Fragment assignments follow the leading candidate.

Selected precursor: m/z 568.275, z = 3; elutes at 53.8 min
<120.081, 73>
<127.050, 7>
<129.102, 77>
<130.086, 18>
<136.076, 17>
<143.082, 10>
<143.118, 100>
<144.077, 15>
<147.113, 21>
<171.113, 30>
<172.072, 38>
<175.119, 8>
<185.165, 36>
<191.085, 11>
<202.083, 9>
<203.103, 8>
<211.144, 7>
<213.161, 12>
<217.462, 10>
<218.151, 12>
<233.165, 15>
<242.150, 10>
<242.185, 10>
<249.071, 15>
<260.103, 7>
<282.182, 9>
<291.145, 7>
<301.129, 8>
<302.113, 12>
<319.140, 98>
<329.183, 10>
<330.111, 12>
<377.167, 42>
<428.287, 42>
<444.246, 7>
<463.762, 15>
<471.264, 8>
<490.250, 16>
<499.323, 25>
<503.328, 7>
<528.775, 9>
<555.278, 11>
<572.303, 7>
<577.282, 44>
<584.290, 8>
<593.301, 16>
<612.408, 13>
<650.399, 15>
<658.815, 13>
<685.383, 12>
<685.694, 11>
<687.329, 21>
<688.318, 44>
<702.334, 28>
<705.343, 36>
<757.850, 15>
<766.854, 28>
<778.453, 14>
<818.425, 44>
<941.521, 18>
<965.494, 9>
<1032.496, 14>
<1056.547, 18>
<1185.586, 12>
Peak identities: 120.081 imm. F, 129.102 y1-H2O, 130.086 y1-NH3, 136.076 imm. Y, 143.118 a2, 147.113 y1, 171.113 b2, 471.264 y7 2+, 503.328 y4, 528.775 y8 2+, 584.290 y9-H2O 2+, 593.301 y9 2+, 650.399 y5, 658.815 y10 2+, 702.334 y11 2+, 757.850 y12-H2O 2+, 766.854 y12 2+, 778.453 y6, 941.521 y7, 1056.547 y8, 1185.586 y9
Proposed peptide: GLESMEDYQFRTVK
Chance of being right: 99%
Theoretical neutral mass: 1701.8032 Da | Intensity explained: 40% | Neutral mass: 1701.803 Da

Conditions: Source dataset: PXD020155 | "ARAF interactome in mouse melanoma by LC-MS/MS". The specimen is from Mus musculus. The sample: strain: NRAS-mutated mouse melanoma cells; material: cultured melanoma cells; medium: HAM F-12 with 10% fetal bovine serum; extract: anti-ARAF immunoprecipitation, on-bead tryptic digest. Protein cleavage by trypsin. Fragmentation by HCD; spectra measured on Q Exactive HF-X.